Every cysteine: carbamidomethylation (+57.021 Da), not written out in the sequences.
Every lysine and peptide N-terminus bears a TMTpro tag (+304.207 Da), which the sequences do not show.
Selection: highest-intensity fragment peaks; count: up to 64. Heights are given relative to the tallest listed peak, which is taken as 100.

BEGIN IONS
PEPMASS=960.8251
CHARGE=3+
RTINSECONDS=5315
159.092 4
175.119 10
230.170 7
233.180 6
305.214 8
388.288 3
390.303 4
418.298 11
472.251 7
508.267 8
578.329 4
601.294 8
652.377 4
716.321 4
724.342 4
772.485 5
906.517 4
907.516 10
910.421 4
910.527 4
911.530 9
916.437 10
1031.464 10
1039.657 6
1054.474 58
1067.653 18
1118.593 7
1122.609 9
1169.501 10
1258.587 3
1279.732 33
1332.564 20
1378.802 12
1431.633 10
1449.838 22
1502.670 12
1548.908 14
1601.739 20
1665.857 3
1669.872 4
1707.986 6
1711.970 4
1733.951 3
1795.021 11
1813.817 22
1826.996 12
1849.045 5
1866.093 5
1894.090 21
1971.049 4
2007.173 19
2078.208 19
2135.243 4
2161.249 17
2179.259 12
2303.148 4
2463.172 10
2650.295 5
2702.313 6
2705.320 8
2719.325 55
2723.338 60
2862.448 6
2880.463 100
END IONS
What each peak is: 159.092 [imm W]; 175.119 [y_1]; 305.214 [cleaved tag]; 390.303 [a_1]; 418.298 [b_1]; 508.267 [y_3]; 578.329 [b_2]; 716.321 [y_11++]; 724.342 [y_5]; 910.421 [y_6]; 1039.657 [a_4]; 1054.474 [y_8]; 1067.653 [b_4]; 1169.501 [y_9]; 1279.732 [b_6]; 1332.564 [y_10]; 1378.802 [b_7]; 1431.633 [y_11]; 1449.838 [b_8]; 1502.670 [y_12]; 1548.908 [b_9]; 1601.739 [y_13]; 1711.970 [b_10]; 1813.817 [y_15]; 1826.996 [b_11]; 1971.049 [b_13]; 2303.148 [y_17]; 2463.172 [y_18]; 2880.463 [precursor]
Candidates:
  LCGKPDVAVYDGSWSEWFR 0.99
Error: -0.9 ppm
Explained intensity: 54%
Cleavages seen: 13 of 18
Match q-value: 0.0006
Observed mass: 2879.453 Da
Order taken from the database: G3-K4, P5-D6, G12-S13, S15-E16, W17-F18

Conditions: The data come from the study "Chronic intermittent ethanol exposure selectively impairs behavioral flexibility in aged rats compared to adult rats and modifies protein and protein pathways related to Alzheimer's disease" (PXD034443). Source species: Rattus norvegicus. Conditions of this sample: material: hippocampus; time: aged (70 weeks old at start); tmt mix: ethanol gavage and water gavage rats; fraction: 11. Protein cleavage by trypsin. The instrument was Q Exactive HF.